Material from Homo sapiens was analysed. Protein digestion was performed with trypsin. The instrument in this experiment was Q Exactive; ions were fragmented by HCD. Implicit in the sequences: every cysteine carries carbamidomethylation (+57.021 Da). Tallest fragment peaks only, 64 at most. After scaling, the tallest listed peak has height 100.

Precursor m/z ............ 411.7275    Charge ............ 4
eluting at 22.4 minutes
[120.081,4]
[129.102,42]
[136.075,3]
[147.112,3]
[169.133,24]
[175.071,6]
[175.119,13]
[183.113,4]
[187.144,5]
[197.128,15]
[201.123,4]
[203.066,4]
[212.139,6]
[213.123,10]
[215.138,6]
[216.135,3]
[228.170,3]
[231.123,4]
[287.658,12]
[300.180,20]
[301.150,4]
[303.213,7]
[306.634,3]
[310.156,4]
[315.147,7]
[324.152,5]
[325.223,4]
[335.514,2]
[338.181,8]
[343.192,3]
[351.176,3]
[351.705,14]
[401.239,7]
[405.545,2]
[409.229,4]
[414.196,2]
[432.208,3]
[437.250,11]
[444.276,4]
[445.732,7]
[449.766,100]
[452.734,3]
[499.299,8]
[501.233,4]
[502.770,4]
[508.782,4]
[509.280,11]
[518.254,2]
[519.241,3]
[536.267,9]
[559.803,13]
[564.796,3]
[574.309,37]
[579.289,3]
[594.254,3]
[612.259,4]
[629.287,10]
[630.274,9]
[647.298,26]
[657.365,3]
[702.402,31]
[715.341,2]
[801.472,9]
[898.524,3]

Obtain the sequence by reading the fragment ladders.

Precursor record: m/z 411.7275 | charge 4+ | neutral mass 1642.881 Da.

y ladder (C-terminus first), start = water + proton (19.018):
y1 175.119: +156.101 = R
y2 338.181: +163.062 = Y
y3 437.250: +99.069 = V
y4 574.309: +137.059 = H
y5 702.402: +128.093 = K
y6 801.472: +99.070 = V
y7 898.524: +97.052 = P
Mass difference, last y ion to MH+: 745.36 = residues left unassigned

b ladder as read from the N-terminus, with a proton (1.007) as the base:
b2 203.066: +202.059 = tentatively A + M, or D + S, order unknown
b4 432.208: +229.142 = tentatively K + T, order unknown
b5 519.241: +87.033 = S
b6 647.298: +128.057 = Q

Joining the ladders at b 647.298 and y 898.524: 99.07 = V

These singly charged ions give only part of the sequence: <202.059><229.142>SQVPVKHVYR.

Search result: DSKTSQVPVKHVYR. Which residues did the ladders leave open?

202.059 = DS (calculated 202.059)
229.142 = KT (calculated 229.143)
The whole peptide comes to 1642.879 Da, against 1642.881 measured.

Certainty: firm, 99%
Explained peaks: 136.075 immonium Y | 169.133 int(VP-CO) | 175.071 a2 | 175.119 y1 | 197.128 int(VP) | 203.066 b2 | 216.135 int(SK) | 228.170 int(VK) | 287.658 y4++ | 300.180 y7+++ | 315.147 b6-H2O++ | 324.152 b6++ | 325.223 int(PVK) | 338.181 y2 | 343.192 y5-NH3++ | 351.705 y5++ | 401.239 y6++ | 414.196 b4-H2O | 432.208 b4 | 437.250 y3 | 449.766 y7++ | 499.299 y8++ | 501.233 b5-H2O | 519.241 b5 | 574.309 y4 | 629.287 b6-H2O | 630.274 b6-NH3 | 647.298 b6 | 657.365 y11++ | 702.402 y5 | 801.472 y6 | 898.524 y7